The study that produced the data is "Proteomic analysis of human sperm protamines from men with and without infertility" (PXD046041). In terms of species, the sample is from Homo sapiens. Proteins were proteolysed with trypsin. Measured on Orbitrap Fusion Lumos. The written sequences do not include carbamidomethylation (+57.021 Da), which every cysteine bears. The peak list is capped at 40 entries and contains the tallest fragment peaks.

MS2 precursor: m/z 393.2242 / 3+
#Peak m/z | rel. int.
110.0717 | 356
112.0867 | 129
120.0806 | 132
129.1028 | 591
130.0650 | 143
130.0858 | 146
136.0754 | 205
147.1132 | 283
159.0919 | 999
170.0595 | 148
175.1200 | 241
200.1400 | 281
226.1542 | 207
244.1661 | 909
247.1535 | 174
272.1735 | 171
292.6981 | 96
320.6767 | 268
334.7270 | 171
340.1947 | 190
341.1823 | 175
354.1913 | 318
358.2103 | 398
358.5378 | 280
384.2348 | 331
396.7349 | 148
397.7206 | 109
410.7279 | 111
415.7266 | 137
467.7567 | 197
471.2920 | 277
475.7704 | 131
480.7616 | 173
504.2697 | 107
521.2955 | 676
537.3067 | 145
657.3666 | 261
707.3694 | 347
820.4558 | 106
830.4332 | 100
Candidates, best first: {"NIRHWINPK": "99%"}
Modifications: none; Formula: C54H84N18O12; Precursor mass error: -0.7 ppm; Bond coverage: 7 of 8; Protein: Cilia- and flagella-associated protein 276 (CFAP276, Q5T5A4); Taxon: Homo sapiens; Measured neutral mass: 1176.651 Da; Order not shown by the fragments: N1-I2
Annotation:
110.0717,imm H
112.0867,imm R-NH3
129.1028,y1-H2O+
130.0858,y1-NH3+
147.1132,y1+
159.0919,imm W
200.1400,a2+
226.1542,y2-H2O+
244.1661,y2+
320.6767,y5-NH3++
341.1823,y3-NH3+
354.1913,b5++
358.2103,y3+
384.2348,b3+
397.7206,y6++
410.7279,b6++
467.7567,b7++
471.2920,y4+
475.7704,y7++
504.2697,b4-NH3+
521.2955,b4+
657.3666,y5+
707.3694,b5+
820.4558,b6+